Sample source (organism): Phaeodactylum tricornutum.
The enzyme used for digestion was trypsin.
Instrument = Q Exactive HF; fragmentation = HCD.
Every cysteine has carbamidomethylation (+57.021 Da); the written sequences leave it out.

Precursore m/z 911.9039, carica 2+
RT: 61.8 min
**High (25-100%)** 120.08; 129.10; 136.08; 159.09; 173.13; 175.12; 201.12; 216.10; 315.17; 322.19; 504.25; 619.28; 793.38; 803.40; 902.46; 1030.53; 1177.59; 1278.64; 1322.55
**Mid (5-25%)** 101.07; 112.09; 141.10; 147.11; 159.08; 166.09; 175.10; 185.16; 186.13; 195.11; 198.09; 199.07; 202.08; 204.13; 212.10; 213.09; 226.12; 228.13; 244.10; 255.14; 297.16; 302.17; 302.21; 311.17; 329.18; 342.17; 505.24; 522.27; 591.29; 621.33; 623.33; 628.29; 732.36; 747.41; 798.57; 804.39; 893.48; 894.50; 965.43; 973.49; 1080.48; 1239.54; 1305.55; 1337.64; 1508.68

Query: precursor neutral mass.
Result 1821.793 Da; calc: (m/z − 1.00728) × 2.

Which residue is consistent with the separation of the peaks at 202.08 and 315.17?
The residue mass of leucine or isoleucine (L/I) is 113.08, which matches the gap of 113.09.

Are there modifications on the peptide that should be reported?
Modifications to report: none.

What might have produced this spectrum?
NSLWNENGDGDVAFER (prob. 0.99)

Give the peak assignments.
112.09 -> imm. R-NH3, 120.08 -> imm. F, 159.09 -> imm. W, 175.12 -> y1+, 202.08 -> b2+, 297.16 -> b3-H2O+, 315.17 -> b3+, 504.25 -> y4-H2O+, 505.24 -> y4-NH3+, 522.27 -> y4+, 621.33 -> y5+, 793.38 -> y7+, 965.43 -> y9+, 1322.55 -> y12+